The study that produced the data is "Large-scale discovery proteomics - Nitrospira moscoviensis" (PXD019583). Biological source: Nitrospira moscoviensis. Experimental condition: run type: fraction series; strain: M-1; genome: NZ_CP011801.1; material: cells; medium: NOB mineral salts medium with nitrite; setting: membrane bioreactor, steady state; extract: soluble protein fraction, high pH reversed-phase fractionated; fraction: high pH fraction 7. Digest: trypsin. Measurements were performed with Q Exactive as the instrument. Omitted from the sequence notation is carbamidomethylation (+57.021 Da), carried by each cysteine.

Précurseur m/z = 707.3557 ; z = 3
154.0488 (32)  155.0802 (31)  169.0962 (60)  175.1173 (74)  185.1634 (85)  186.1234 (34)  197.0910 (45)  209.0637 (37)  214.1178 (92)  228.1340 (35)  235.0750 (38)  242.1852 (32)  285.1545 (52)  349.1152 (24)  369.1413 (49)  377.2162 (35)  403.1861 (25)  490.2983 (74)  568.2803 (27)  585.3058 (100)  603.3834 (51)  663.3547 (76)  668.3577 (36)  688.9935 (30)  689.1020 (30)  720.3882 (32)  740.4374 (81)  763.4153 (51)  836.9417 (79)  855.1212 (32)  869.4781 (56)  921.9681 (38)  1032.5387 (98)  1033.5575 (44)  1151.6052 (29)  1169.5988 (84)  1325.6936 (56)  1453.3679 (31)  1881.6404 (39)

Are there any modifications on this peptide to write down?
Yes: oxidation on M4.

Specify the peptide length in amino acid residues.
A total of 18 residues.

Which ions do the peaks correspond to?
y1 +R at 175.1173 | y3 +TT at 377.2162 | y4 +L at 490.2983 | y5 +L at 603.3834 | y6 +H at 740.4374 | y7 +E at 869.4781 | y8 +Y at 1032.5387 | y9 +H at 1169.5988 | y9^2+ at 585.3058 | y11 +GV at 1325.6936 | y11^2+ at 663.3547 | y13^2+ +SL at 763.4153 | y14^2+ +F at 836.9417 | b2 +VN at 214.1178 | y9-H2O at 1151.6052 | b2-NH3 at 197.0910 | a2 at 186.1234 | internal-SM(ox) at 235.0750 | internal-NSM(ox) at 349.1152

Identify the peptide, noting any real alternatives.
VNSM(ox)FSLGVHYEHLLTTR
Match probability: 0.99
Also possible: nothing close

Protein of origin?
Uncharacterized protein (NITMOv2_1266, A0A0K2G9Z6), residues 253 to 270.